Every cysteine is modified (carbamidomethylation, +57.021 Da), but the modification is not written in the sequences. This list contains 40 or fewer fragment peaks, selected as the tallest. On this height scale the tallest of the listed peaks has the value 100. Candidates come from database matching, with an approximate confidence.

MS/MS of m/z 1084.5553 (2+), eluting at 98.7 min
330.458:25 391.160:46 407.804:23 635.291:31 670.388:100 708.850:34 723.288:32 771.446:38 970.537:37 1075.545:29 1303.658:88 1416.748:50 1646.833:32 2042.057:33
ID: GSYTIMVLFADQATPTSPIR (prob. 0.90)
Mods: none
Molecular formula: C97H154N24O30S
Mass error: -1.1 ppm
Bonds covered: 6 of 19
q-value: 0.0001
From protein: Filamin-A (FLNA, P21333)
Protein positions: 844-863
Neutral mass: 2167.096 Da
Termini: one end was not made by the enzyme
Stretches of unproven order: G1-I5, M6-V7, F9-D11, Q12-A13, P15-R20
Fragment assignments:
670.39 → y6
1303.66 → y12
1416.75 → y13
391.16 → b4-H2O
771.45 → y7
970.54 → y9
1646.83 → y15
635.29 → b6-H2O
1075.55 → prec-H2O^2

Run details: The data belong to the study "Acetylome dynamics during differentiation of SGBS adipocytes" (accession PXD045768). Taxonomy: Homo sapiens. Experimental condition: strain: SGBS; material: differentiating adipocytes (cells); treatment: adipogenic differentiation; extract: acetyl-lysine immunoaffinity enriched peptides. The peptides result from digestion with trypsin. Spectra were acquired on Q Exactive HF.